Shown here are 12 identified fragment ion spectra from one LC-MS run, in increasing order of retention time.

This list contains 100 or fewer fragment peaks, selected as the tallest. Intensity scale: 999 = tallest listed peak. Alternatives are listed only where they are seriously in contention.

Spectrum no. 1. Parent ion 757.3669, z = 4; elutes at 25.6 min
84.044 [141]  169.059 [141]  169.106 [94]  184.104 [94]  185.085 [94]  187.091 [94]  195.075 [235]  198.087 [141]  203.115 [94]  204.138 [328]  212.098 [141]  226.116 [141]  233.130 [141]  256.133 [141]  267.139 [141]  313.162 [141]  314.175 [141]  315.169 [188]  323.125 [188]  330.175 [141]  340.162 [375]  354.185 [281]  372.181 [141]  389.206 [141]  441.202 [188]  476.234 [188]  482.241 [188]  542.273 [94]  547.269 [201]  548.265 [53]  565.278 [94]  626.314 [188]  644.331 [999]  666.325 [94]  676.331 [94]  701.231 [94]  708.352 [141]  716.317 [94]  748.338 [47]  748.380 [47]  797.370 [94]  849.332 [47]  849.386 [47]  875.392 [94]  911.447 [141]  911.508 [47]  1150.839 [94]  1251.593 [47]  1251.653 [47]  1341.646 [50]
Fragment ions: y2 at 204.138 | y4 at 389.206 | y5 at 476.234 | y6 at 547.269 | y7 at 644.331 | b2 at 212.098 | b3 at 340.162 | b5 at 565.278 | y3-H2O at 314.175 | y3-NH3 at 315.169 | y4-NH3 at 372.181 | y7-H2O at 626.314 | y10-NH3 at 911.447 | b2-NH3 at 195.075 | b3-NH3 at 323.125 | b5-NH3 at 548.265 | b6-NH3 at 676.331 | a2 at 184.104 | int. PQ at 226.116 | int. PASGQ at 441.202 | imm. Q-NH3 at 84.044
Top hit: NPQPQQQTTQTTTTAAGSAADQGVPASGQGK (strong, 90%)
Mass error: +1.6 ppm
Bond coverage: 8 of 30
Residues the ladder does not order: N1-P2, P4-Q5, Q6-V24, G28-Q29, G30-K31

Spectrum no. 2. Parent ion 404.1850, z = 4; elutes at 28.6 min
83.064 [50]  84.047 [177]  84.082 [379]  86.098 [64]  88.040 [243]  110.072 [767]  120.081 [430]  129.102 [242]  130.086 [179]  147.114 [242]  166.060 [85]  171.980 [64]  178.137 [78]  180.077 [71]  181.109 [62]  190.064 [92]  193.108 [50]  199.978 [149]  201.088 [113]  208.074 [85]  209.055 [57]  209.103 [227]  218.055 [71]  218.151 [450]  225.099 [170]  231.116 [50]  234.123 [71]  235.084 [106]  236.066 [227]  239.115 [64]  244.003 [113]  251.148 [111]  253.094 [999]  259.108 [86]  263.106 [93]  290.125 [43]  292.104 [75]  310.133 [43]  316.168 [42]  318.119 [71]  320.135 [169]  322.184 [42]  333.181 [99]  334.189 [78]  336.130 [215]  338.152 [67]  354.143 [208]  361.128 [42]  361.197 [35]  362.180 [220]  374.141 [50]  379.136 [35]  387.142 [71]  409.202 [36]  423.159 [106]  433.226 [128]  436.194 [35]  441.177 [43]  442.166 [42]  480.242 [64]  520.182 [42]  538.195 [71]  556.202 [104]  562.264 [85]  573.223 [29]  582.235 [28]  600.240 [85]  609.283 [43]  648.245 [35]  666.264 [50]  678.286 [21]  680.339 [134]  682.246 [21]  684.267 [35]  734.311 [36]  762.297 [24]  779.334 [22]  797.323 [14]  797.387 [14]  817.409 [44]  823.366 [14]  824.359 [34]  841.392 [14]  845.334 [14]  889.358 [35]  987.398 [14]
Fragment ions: y1 at 147.114 | y2 at 218.151 | y3 at 333.181 | y4 at 480.242 | y5 at 609.283 | y6 at 680.339 | y7 at 817.409 | y7^2+ at 409.202 | b2 at 253.094 | b3 at 354.143 | b4 at 441.177 | b5 at 556.202 | b6 at 684.267 | b7 at 797.323 | b13^2+ at 734.311 | y1-H2O at 129.102 | y1-NH3 at 130.086 | b2-H2O at 235.084 | b3-H2O at 336.130 | b4-H2O at 423.159 | b5-H2O at 538.195 | b6-H2O at 666.264 | b7-H2O at 779.334 | b9-H2O at 987.398 | a1 at 88.040 | a2 at 225.099 | int. HA-CO at 181.109 | int. AE at 201.088 | int. HA at 209.103 | int. HT at 239.115 | int. LH at 251.148 | int. FD at 263.106 | int. HAE-H2O at 320.135 | int. LHA at 322.184 | int. HAE at 338.152 | imm. E-H2O at 84.047 | imm. K-NH3 at 84.082 | imm. L/I at 86.098 | imm. H at 110.072 | imm. F at 120.081
Top hit: DHTSDQLHAEFDAK (very strong, 99%)
Mass error: -0.5 ppm
Bond coverage: 12 of 13
Residues the ladder does not order: D1-H2

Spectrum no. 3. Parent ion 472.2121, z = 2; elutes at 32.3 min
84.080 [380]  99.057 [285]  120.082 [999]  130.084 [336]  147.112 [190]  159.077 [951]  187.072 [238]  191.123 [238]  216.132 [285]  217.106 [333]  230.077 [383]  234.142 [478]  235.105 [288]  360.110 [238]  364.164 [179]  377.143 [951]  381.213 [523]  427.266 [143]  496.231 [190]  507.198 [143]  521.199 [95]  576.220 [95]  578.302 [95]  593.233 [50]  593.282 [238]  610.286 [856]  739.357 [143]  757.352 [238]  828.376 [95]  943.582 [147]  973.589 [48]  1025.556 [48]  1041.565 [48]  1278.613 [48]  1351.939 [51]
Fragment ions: y1 at 147.112 | y2 at 234.142 | y3 at 381.213 | y4 at 496.231 | y5 at 610.286 | y6 at 757.352 | y7 at 828.376 | b2 at 187.072 | y1-NH3 at 130.084 | y2-H2O at 216.132 | y5-NH3 at 593.233 | y6-H2O at 739.357 | a2 at 159.077 | int. ND at 230.077 | int. FS at 235.105 | int. FND at 377.143 | imm. K-NH3 at 84.080 | imm. F at 120.082
Top hit: DAFNDFSK (very strong, 99%)
Mass error: +1.4 ppm
Bond coverage: 7 of 7
Residues the ladder does not order: none

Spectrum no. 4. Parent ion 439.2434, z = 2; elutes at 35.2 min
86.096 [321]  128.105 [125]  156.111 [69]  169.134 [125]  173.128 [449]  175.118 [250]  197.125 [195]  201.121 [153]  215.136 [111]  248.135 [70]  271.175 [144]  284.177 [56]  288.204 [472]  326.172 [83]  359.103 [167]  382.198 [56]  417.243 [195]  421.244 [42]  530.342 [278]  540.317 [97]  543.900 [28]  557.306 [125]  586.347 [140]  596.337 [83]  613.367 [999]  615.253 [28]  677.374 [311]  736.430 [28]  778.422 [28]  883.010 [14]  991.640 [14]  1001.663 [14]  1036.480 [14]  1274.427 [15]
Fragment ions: y1 at 175.118 | y2 at 288.204 | y3 at 417.243 | y4 at 530.342 | y5 at 677.374 | b2 at 201.121 | y2-NH3 at 271.175 | y5-CH4SO at 613.367 | a2 at 173.128 | imm. L/I at 86.096
Top hit: SIM(+15.99)IEIR (very strong, 99%)
Mass error: -1.9 ppm
Bond coverage: 5 of 6
Residues the ladder does not order: S1-I2

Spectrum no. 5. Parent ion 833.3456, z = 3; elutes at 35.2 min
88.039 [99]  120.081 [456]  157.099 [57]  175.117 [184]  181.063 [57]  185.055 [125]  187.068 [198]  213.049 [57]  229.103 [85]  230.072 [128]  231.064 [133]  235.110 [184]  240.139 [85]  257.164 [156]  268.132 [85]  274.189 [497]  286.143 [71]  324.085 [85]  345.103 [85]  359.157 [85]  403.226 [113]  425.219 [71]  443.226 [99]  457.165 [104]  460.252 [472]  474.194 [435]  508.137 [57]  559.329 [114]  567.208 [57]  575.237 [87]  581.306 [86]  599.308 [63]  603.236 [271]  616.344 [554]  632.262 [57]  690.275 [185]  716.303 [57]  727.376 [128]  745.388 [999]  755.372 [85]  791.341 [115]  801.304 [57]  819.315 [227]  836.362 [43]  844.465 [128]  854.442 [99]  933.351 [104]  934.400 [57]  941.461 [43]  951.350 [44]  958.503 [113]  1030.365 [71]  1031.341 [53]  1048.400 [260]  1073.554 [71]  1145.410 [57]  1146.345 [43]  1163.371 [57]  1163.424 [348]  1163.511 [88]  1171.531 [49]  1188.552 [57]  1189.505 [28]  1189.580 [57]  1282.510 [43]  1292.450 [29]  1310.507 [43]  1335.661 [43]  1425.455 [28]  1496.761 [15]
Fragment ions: y1 at 175.117 | y2 at 274.189 | y3 at 403.226 | y4 at 460.252 | y5 at 559.329 | y6 at 616.344 | y7 at 745.388 | y8 at 844.465 | y9 at 958.503 | y10 at 1073.554 | y11 at 1188.552 | y12 at 1335.661 | b3 at 359.157 | b4 at 474.194 | b5 at 603.236 | b6 at 690.275 | b7 at 819.315 | b8 at 933.351 | b9 at 1048.400 | b10 at 1163.424 | b11 at 1310.507 | b12 at 1425.455 | y2-NH3 at 257.164 | y4-NH3 at 443.226 | y6-NH3 at 599.308 | y7-H2O at 727.376 | y9-NH3 at 941.461 | y11-NH3 at 1171.531 | b4-NH3 at 457.165 | b7-H2O at 801.304 | b9-H2O at 1030.365 | b9-NH3 at 1031.341 | b10-H2O at 1145.410 | b10-NH3 at 1146.345 | b11-H2O at 1292.450 | a5 at 575.237 | int. GV at 157.099 | int. EG at 187.068 | int. DD at 231.064 | int. VEG-H2O at 268.132 | int. VEG at 286.143 | int. NDD at 345.103 | imm. D at 88.039 | imm. F at 120.081
Top hit: SRDDESENDDFDDNVEGVGEVR (very strong, 99%)
Mass error: +1.5 ppm
Bond coverage: 19 of 21
Residues the ladder does not order: S1-D3

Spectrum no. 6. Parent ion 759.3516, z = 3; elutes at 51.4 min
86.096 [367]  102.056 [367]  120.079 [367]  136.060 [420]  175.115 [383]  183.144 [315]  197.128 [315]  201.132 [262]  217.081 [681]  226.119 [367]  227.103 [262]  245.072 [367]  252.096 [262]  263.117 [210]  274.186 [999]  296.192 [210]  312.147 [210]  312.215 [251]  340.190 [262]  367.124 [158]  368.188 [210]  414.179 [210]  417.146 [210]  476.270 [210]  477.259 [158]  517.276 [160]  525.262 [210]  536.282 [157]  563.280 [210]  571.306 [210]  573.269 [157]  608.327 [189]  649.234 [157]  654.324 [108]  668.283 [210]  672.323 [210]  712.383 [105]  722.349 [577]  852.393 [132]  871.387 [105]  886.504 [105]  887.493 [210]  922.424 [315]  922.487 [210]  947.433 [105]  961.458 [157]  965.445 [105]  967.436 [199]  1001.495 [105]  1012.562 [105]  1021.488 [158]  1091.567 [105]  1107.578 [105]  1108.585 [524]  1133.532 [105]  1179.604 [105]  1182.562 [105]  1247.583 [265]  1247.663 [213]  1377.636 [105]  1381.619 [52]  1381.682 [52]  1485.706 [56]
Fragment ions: y1 at 175.115 | y2 at 274.186 | y4 at 536.282 | y6 at 722.349 | y8 at 922.424 | y9 at 1021.488 | y11 at 1247.583 | b2 at 245.072 | b9-CH4SO at 965.445 | a2 at 217.081 | int. ELP at 340.190 | int. PLEQG at 525.262 | imm. L/I at 86.096 | imm. E at 102.056 | imm. F at 120.079
Top hit: DELPLEQGM(+15.99)PEVAEGEFDVR (strong, 90%)
Mass error: +0.7 ppm
Bond coverage: 8 of 19
Residues the ladder does not order: D1-E2, L3-M9, P10-E11, A13-E14, G15-E16, F17-D18

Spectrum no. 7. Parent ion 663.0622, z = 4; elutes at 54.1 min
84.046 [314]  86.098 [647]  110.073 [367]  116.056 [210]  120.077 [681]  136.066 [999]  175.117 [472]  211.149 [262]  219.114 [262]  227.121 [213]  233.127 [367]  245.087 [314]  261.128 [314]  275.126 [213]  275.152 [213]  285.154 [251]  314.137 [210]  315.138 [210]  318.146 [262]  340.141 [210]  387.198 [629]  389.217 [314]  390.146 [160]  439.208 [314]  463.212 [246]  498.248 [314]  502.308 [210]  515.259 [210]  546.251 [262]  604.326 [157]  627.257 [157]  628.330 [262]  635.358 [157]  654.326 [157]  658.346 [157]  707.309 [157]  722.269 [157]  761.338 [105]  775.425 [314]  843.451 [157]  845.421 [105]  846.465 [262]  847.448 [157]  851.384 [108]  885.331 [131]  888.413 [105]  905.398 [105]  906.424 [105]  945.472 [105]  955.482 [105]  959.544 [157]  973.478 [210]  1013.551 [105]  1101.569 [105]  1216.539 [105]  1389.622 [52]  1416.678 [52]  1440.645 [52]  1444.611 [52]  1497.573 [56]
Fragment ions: y1 at 175.117 | y3 at 387.198 | y4 at 515.259 | y5 at 628.330 | y6 at 775.425 | y7 at 846.465 | y8 at 959.544 | b2 at 211.149 | b6 at 658.346 | b9 at 973.478 | b11 at 1216.539 | y4-NH3 at 498.248 | y9-NH3 at 1013.551 | y12-NH3 at 1416.678 | b9-H2O at 955.482 | a9 at 945.472 | int. GVQ at 285.154 | int. PYG at 318.146 | int. FIQ at 389.217 | imm. E-H2O at 84.046 | imm. L/I at 86.098
Top hit: LPYGVQADEQDC(+57.02)QDAIAFIQPDR (very strong, 99%)
Mass error: +0.8 ppm
Bond coverage: 11 of 22
Residues the ladder does not order: L1-P2, Y3-Q6, A7-E9, Q10-D11, C12-A15, P21-D22

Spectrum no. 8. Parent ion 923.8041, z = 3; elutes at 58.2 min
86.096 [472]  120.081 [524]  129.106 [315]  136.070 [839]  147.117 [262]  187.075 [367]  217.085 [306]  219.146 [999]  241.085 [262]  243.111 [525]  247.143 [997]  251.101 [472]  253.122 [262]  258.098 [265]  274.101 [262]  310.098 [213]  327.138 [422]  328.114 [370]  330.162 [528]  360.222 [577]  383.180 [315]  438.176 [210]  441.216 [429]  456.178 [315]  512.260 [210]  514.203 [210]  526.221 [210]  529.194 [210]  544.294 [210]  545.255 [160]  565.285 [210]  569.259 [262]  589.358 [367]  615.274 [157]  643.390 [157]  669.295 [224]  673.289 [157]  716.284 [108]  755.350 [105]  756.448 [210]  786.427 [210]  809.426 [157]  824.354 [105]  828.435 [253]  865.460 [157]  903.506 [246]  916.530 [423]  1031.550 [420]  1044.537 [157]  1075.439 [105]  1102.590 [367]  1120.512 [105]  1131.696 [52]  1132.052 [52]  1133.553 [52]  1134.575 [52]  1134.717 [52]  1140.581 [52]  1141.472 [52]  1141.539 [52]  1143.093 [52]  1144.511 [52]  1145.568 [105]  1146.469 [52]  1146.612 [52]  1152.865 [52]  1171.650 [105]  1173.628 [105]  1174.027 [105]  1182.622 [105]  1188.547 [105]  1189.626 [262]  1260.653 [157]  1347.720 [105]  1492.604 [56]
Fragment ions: y1 at 147.117 | y5 at 589.358 | y8 at 916.530 | y9 at 1031.550 | y10 at 1102.590 | y11 at 1189.626 | y12 at 1260.653 | y13 at 1347.720 | b2 at 247.143 | b3 at 360.222 | b9 at 903.506 | y1-H2O at 129.106 | y7-NH3 at 828.435 | y23-NH3^2+ at 1140.581 | b6-H2O at 643.390 | b12-NH3 at 1171.650 | a2 at 219.146 | int. GAN at 243.111 | imm. L/I at 86.096 | imm. F at 120.081
Top hit: FVLLTSGANVADYASASADAQQSELLK (strong, 90%)
Mass error: +1.3 ppm
Bond coverage: 11 of 26
Residues the ladder does not order: F1-V2, L4-N9, V10-A14, A20-Q22, S23-L26

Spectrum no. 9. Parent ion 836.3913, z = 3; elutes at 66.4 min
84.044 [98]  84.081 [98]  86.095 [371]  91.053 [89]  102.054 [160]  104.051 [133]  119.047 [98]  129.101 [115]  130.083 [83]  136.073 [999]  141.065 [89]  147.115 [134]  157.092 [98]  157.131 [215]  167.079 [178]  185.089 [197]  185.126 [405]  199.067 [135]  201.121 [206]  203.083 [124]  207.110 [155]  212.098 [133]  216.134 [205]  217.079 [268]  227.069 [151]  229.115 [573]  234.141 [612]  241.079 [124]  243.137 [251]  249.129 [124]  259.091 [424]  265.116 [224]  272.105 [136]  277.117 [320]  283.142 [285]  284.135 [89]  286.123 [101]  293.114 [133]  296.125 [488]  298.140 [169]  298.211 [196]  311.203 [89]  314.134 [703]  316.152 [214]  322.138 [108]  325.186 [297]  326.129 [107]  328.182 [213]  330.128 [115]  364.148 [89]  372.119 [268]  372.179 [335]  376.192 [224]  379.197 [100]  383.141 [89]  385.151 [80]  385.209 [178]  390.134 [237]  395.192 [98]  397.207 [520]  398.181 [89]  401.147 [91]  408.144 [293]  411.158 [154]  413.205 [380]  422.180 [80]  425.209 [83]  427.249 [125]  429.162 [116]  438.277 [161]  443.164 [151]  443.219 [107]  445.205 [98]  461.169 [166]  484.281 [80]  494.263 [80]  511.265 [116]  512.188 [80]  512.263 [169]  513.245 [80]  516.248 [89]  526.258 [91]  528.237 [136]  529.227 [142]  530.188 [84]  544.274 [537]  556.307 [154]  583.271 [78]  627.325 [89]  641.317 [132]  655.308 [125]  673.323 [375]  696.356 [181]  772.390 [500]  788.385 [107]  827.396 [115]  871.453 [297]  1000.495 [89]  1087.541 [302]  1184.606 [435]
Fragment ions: y1 at 147.115 | y2 at 234.141 | y3 at 397.207 | y4 at 544.274 | y5 at 673.323 | y6 at 772.390 | y7 at 871.453 | y8 at 1000.495 | y9 at 1087.541 | y10 at 1184.606 | b2 at 185.126 | b3 at 298.211 | b4 at 427.249 | b5 at 556.307 | y1-H2O at 129.101 | y1-NH3 at 130.083 | y2-H2O at 216.134 | y3-H2O at 379.197 | y4-H2O at 526.258 | y5-H2O at 655.308 | y11-H2O^2+ at 641.317 | b8-H2O at 827.396 | a2 at 157.131 | int. PSE-H2O at 296.125 | int. SEV-H2O at 298.140 | int. PSE at 314.134 | int. SEV at 316.152 | int. SAY at 322.138 | int. EVV at 328.182 | int. AYE at 364.148 | int. EEM-H2O at 372.119 | int. IEE at 372.179 | int. VEF at 376.192 | int. EEM at 390.134 | int. YED at 408.144 | int. PSEV at 413.205 | int. EDPS at 429.162 | int. EEMA at 461.169 | int. PSEVV at 512.263 | imm. E-H2O at 84.044 | imm. K-NH3 at 84.081 | imm. L/I at 86.095 | imm. E at 102.054 | imm. M at 104.051 | imm. Y at 136.073
Top hit: ALIEEMASAYEDPSEVVEFYSK (very strong, 98%)
Mass error: +2.4 ppm
Bond coverage: 14 of 21
Residues the ladder does not order: A1-L2, M6-D12

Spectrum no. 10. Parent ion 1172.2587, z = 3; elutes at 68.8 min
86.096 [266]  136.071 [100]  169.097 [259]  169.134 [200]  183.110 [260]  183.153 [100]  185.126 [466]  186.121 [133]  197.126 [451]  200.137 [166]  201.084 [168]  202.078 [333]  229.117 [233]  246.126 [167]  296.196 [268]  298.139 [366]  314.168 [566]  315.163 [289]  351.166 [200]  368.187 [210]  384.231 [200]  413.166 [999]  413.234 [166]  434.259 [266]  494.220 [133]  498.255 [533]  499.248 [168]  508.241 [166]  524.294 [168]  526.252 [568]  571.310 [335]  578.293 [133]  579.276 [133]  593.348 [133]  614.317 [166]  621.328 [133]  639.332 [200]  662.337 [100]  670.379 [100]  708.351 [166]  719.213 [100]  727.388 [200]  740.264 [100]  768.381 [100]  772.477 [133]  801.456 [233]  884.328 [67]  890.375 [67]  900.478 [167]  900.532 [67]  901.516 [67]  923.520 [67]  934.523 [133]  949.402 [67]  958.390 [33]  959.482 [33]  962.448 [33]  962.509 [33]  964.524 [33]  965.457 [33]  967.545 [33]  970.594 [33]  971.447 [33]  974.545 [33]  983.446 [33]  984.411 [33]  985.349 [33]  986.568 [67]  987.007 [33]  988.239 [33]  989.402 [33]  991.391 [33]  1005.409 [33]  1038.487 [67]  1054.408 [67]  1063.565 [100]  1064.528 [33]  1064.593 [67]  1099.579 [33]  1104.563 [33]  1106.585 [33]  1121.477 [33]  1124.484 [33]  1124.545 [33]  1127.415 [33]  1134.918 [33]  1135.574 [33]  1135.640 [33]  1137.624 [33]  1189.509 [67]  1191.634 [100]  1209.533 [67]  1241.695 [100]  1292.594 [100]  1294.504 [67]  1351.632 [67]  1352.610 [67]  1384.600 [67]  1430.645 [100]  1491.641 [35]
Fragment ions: y4 at 434.259 | y5 at 571.310 | y6 at 670.379 | y8 at 900.478 | y9 at 1063.565 | y11 at 1191.634 | y12 at 1351.632 | b2 at 185.126 | b3 at 314.168 | b4 at 413.234 | b6 at 614.317 | b7 at 727.388 | b9 at 923.520 | y22-H2O^2+ at 1189.509 | int. PVV at 296.196 | int. PAE at 298.139 | int. SNL at 315.163 | int. PAED at 413.166 | int. PAEDL at 526.252 | int. PAEDLI at 639.332 | imm. L/I at 86.096
Top hit: LAEVSNLPVVPAEDLIEATSDC(+57.02)GAYVMVHSSLK (strong, 90%)
Mass error: +4.9 ppm
Bond coverage: 13 of 32
Residues the ladder does not order: L1-A2, S5-N6, P8-V9, V10-D21, G23-A24, V26-M27, S30-K33

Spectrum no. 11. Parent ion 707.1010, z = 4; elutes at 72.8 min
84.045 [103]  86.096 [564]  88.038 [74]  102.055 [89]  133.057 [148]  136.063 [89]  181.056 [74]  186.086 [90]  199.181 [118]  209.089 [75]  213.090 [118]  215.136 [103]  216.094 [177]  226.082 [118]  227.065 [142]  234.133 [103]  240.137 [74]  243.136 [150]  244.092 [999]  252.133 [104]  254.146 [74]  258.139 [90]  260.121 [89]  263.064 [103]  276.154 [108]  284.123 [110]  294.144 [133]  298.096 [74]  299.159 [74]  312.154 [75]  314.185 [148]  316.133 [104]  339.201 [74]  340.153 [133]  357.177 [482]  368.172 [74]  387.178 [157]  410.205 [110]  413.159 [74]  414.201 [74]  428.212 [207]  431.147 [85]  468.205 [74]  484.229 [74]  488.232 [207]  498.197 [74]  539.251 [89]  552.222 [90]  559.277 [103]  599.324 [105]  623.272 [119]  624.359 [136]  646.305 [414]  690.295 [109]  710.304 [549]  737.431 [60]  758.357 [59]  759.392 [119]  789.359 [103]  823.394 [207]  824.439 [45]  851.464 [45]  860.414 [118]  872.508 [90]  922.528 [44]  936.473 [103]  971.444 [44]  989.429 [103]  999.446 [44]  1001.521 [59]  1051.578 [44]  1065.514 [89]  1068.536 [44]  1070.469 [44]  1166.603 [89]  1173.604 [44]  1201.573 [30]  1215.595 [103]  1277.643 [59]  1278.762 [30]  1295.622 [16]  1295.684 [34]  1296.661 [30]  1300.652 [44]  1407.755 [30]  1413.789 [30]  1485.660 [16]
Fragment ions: y4 at 488.232 | y5 at 559.277 | y7^2+ at 410.205 | y11 at 1295.684 | b2 at 215.136 | b11^2+ at 623.272 | b14^2+ at 823.394 | y11-H2O at 1277.643 | b9-NH3 at 971.444 | imm. E-H2O at 84.045 | imm. L/I at 86.096 | imm. D at 88.038 | imm. E at 102.055
Top hit: TLQEDAAKMEQERDVYVLFAPSER (strong, 90%)
Mass error: +1.7 ppm
Bond coverage: 7 of 23
Residues the ladder does not order: T1-L2, Q3-Q11, E12-R13, V15-V17, L18-F19, P21-R24

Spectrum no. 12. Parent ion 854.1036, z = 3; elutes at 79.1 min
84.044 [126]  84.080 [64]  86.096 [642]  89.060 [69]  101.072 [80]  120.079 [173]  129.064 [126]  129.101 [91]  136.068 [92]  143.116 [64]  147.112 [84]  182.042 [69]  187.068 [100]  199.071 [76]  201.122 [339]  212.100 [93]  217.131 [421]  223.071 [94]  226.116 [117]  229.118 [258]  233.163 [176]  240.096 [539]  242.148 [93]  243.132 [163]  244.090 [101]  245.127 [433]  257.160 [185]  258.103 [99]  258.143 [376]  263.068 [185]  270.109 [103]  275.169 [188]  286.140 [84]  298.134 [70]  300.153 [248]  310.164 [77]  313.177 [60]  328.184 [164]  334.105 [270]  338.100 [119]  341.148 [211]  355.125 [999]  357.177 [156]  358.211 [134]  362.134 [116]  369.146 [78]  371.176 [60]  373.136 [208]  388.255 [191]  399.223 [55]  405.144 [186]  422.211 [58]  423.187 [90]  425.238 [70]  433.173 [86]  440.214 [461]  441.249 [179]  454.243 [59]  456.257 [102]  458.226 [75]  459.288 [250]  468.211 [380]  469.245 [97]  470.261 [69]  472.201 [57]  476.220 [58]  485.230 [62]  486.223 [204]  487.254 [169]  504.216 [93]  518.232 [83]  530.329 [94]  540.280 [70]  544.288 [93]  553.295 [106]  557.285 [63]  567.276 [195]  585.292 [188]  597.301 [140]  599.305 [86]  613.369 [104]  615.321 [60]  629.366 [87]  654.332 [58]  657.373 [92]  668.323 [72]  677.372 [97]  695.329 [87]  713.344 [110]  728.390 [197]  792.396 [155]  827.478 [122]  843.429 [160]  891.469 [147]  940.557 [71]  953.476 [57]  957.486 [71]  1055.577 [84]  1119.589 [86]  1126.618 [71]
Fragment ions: y1 at 147.112 | y2 at 275.169 | y3 at 388.255 | y4 at 459.288 | y5 at 530.329 | y6 at 677.372 | y7 at 792.396 | y8 at 891.469 | y10 at 1119.589 | b2 at 258.103 | b3 at 373.136 | b4 at 486.223 | b5 at 585.292 | b6 at 713.344 | b8 at 957.486 | y1-H2O at 129.101 | y2-NH3 at 258.143 | y5-NH3^2+ at 257.160 | y6-CH4SO at 613.369 | y7-CH4SO at 728.390 | y9-CH4SO at 940.557 | y10-CH4SO at 1055.577 | y11-CH4SO at 1126.618 | b2-H2O at 240.096 | b3-H2O at 355.125 | b4-H2O at 468.211 | b5-H2O at 567.276 | b6-H2O at 695.329 | a4 at 458.226 | a5 at 557.285 | int. GLA at 242.148 | int. IEG at 300.153 | int. DLV at 328.184 | int. DM(+15.99)A at 334.105 | int. QDL at 357.177 | int. PFI at 358.211 | int. VDM(+15.99) at 362.134 | int. ADIV at 399.223 | int. DM(+15.99)AA at 405.144 | int. VDM(+15.99)A at 433.173 | int. PFIE at 487.254 | imm. E-H2O at 84.044 | imm. K-NH3 at 84.080 | imm. L/I at 86.096 | imm. Q at 101.072 | imm. F at 120.079
Top hit: EQDLVQPFIEGLADIVDM(+15.99)AAIQK with an M+1 precursor (strong, 90%)
Bond coverage: 15 of 22
Residues the ladder does not order: E1-Q2, P7-F8, I9-A13, D14-I15

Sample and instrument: Proteins were cut into peptides with trypsin.